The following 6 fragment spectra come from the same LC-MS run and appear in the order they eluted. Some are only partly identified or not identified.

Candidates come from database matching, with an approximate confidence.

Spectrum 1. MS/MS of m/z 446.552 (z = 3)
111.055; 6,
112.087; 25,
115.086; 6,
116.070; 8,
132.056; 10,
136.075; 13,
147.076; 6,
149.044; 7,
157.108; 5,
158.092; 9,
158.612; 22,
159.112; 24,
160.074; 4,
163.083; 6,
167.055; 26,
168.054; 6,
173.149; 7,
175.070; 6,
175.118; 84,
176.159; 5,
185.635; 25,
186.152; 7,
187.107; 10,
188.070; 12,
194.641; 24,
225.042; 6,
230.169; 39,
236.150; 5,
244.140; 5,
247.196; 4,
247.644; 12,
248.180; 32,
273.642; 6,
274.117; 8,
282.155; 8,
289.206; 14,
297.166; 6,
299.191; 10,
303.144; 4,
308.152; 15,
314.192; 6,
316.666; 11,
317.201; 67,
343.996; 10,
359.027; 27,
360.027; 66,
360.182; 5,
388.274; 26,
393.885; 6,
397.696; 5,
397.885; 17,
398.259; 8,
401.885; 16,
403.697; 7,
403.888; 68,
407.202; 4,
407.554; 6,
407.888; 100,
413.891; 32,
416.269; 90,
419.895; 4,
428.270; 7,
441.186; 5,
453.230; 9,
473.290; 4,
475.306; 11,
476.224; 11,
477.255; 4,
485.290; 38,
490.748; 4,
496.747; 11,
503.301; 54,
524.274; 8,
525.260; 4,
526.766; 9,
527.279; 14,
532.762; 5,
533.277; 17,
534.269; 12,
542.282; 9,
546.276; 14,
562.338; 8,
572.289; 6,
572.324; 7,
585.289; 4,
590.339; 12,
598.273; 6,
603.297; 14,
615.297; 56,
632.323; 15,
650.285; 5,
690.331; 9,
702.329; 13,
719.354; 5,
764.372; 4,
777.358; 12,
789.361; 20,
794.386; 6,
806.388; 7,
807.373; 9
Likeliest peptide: [TMT6plex]-SVSSSS[Phospho]YRR - good; alternatively [TMT6plex]-SVSSS[Phospho]SYRR - speculative
Calculated monoisotopic mass: 1336.6339 Da
Fragment matches (top candidate): imm(R-NH3) at 112.087; imm(Y) at 136.075; y1-H2O at 157.108; y1-NH3 at 158.092; y1 at 175.118; intact tag at 230.169; y3²⁺ at 247.644; y4-H3PO4²⁺ at 282.155; a1 at 289.206; y2-NH3 at 314.192; b1 at 317.201; a2 at 388.274; b2-H2O at 398.259; prec-H3PO4³⁺ at 413.891; b2 at 416.269; a3 at 475.306; y3-NH3 at 477.255; b3-H2O at 485.290; b3 at 503.301; b8-H3PO4²⁺ at 533.277; b4-H2O at 572.324

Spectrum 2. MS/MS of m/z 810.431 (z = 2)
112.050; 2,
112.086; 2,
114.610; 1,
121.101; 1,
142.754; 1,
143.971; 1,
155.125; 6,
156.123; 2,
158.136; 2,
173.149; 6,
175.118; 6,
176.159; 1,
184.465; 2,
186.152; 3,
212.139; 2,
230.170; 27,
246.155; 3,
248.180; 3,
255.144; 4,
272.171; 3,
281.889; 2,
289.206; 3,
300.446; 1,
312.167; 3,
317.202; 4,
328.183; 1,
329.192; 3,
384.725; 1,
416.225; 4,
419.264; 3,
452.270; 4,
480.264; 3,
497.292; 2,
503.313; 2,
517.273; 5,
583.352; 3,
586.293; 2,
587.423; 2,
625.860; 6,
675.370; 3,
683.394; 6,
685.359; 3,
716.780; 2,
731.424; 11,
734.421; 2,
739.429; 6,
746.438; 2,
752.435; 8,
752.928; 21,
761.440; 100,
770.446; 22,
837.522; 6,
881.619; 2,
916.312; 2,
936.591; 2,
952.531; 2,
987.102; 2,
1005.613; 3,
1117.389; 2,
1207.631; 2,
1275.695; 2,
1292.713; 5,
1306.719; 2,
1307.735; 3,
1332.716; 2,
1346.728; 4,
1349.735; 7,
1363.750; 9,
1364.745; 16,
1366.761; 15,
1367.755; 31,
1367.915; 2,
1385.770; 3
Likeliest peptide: [TMT6plex]-SYK[TMT6plex]VS[Phospho]TSGPR - firm
Calculated monoisotopic mass: 1618.8486 Da | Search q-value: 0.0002
Fragment matches: imm(R-NH3) at 112.086; y1 at 175.118; intact tag at 230.170; y2-NH3 at 255.144; y2 at 272.171; a1 at 289.206; y3-NH3 at 312.167; b1 at 317.202; y3 at 329.192; y4 at 416.225; a2 at 452.270; b2 at 480.264; b5-H3PO4²⁺ at 503.313; y5 at 517.273; y6-H3PO4 at 586.293; b8-H3PO4²⁺ at 625.860; y7-H3PO4 at 685.359; prec-H3PO4²⁺ at 761.440; b3 at 837.522; b4 at 936.591; b5-H3PO4 at 1005.613

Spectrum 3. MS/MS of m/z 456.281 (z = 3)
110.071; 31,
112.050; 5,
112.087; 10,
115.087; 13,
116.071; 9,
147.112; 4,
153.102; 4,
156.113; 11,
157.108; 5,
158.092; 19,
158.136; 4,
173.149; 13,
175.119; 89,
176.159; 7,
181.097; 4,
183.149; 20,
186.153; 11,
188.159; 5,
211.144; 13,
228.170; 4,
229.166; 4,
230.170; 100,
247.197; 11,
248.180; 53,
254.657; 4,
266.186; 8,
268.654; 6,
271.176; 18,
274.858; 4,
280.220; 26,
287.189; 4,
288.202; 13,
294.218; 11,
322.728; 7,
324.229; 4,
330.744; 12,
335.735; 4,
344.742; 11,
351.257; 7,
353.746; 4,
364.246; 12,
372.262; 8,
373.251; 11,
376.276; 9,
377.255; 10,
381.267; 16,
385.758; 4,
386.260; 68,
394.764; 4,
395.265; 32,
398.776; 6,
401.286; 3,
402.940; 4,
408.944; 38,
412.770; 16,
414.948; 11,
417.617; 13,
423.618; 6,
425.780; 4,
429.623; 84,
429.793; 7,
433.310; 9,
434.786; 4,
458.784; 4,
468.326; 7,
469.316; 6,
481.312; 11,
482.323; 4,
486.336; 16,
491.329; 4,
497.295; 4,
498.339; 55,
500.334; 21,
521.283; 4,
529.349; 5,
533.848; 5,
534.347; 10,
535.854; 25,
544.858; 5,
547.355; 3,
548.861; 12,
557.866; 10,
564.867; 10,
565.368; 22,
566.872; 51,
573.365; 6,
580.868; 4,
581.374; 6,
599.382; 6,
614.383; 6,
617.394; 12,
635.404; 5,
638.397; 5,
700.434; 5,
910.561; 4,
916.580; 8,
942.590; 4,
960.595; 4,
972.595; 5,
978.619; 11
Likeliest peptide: [TMT6plex]-K[TMT6plex]TT[Phospho]PILR - fair; alternatively [TMT6plex]-K[TMT6plex]T[Phospho]TPILR - speculative
Fragment matches (top candidate): imm(R-NH3) at 112.087; y1-H2O at 157.108; y1-NH3 at 158.092; y1 at 175.119; intact tag at 230.170; y2-NH3 at 271.176; y2 at 288.202; b1²⁺ at 294.218; int PIL at 324.229; b2-H2O²⁺ at 335.735; b2²⁺ at 344.742; b3-H3PO4²⁺ at 386.260; y3 at 401.286; prec-H3PO4³⁺ at 423.618; b4-H3PO4²⁺ at 434.786; y4-NH3 at 481.312; b5-H3PO4²⁺ at 491.329; y4 at 498.339; y5-H3PO4 at 581.374

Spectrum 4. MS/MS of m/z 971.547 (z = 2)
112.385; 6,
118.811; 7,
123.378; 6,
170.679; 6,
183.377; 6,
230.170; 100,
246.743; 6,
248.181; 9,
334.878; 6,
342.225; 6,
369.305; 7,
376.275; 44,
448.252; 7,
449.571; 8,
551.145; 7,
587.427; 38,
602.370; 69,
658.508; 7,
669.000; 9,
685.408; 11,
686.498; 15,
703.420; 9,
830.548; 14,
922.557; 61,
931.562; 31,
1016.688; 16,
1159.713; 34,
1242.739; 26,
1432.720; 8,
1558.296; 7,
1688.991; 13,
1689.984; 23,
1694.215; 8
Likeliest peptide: [TMT6plex]-K[TMT6plex]VSGTLDT[Phospho]PEK[TMT6plex] - good
Calculated monoisotopic mass: 1941.0792 Da | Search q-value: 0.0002
Fragment matches: intact tag at 230.170; y1 at 376.275; b1 at 587.427; y3 at 602.370; y4-H3PO4 at 685.408; b2 at 686.498; b4 at 830.548; prec-H3PO4²⁺ at 922.557; b7 at 1159.713; b8-H3PO4 at 1242.739

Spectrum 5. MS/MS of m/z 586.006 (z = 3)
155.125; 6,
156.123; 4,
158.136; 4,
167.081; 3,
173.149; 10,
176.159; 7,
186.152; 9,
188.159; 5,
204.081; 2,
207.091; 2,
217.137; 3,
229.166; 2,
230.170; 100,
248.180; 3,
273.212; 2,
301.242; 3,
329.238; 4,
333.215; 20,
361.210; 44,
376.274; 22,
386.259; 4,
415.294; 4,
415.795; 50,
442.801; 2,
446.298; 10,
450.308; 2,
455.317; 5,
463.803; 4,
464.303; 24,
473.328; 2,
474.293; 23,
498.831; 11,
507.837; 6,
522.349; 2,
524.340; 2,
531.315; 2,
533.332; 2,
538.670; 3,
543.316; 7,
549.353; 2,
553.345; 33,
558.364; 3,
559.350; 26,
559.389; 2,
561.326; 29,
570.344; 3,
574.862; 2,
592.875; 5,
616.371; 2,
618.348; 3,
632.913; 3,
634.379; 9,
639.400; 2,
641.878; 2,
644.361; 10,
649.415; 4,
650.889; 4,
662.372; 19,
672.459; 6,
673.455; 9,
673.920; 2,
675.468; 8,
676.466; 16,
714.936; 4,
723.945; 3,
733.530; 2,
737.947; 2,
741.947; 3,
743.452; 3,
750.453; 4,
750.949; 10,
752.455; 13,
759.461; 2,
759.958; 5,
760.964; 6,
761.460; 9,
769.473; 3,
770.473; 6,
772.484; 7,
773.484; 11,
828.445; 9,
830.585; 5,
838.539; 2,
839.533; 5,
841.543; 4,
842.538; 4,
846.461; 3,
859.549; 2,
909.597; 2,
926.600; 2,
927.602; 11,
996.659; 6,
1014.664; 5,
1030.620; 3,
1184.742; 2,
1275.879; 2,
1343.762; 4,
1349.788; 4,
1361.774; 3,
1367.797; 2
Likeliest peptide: [TMT6plex]-MISTPS[Phospho]PK[TMT6plex]K[TMT6plex] - good
Calculated monoisotopic mass: 1754.9974 Da
Fragment matches: intact tag at 230.170; a1 at 333.215; b1 at 361.210; y1 at 376.274; y3²⁺ at 415.795; a2 at 446.298; y4-H3PO4²⁺ at 450.308; b2 at 474.293; y5-H3PO4²⁺ at 498.831; a3 at 533.332; b3-H2O at 543.316; y6-H3PO4²⁺ at 549.353; prec-H3PO4³⁺ at 553.345; b3 at 561.326; y7-H3PO4²⁺ at 592.875; a4 at 634.379; b8-H3PO4²⁺ at 641.878; b4-H2O at 644.361; y8-H3PO4²⁺ at 649.415; b4 at 662.372; y2 at 733.530; b6-H3PO4 at 828.445; y3 at 830.585; y5-H3PO4 at 996.659; y7-H3PO4 at 1184.742

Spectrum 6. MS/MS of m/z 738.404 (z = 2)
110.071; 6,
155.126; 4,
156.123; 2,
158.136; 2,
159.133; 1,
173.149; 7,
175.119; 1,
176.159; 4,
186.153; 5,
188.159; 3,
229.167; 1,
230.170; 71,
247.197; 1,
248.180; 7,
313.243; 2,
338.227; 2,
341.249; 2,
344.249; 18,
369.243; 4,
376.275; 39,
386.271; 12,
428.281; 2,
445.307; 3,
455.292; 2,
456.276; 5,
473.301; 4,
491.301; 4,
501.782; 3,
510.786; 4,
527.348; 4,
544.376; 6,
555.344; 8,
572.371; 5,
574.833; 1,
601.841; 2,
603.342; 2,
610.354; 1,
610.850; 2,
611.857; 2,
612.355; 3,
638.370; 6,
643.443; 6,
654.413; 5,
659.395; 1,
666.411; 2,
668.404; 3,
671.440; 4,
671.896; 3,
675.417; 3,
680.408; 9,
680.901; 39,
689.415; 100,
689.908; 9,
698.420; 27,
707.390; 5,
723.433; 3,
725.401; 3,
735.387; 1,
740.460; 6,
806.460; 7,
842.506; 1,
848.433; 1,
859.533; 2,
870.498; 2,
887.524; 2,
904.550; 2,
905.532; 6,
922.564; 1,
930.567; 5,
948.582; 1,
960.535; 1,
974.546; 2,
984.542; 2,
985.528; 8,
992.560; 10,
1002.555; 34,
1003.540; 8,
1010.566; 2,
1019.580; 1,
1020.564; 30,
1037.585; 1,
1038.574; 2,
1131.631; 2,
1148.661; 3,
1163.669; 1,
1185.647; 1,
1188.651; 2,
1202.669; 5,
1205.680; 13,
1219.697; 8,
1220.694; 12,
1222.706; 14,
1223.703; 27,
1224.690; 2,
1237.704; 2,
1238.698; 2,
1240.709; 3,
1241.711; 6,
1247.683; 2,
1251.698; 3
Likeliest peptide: [TMT6plex]-RSVVS[Phospho]FDK[TMT6plex] - firm
Calculated monoisotopic mass: 1474.7951 Da
Fragment matches: intact tag at 230.170; y1 at 376.275; b1 at 386.271; a2 at 445.307; b2-H2O at 455.292; b2-NH3 at 456.276; b2 at 473.301; y2 at 491.301; b7-H3PO4²⁺ at 501.782; a3 at 544.376; b3-NH3 at 555.344; b3 at 572.371; y3 at 638.370; a4 at 643.443; b4-NH3 at 654.413; b4 at 671.440; prec-H3PO4²⁺ at 689.415; y4-H3PO4 at 707.390; b5-H3PO4 at 740.460; y5-H3PO4 at 806.460; b6-H3PO4 at 887.524; y6-H3PO4 at 905.532; y7-H3PO4 at 992.560; b7-H3PO4 at 1002.555

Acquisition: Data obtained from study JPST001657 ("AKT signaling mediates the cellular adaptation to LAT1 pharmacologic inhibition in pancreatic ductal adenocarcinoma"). The origin of the sample is Homo sapiens. Digestion protease: trypsin. Instrument of acquisition: Q Exactive.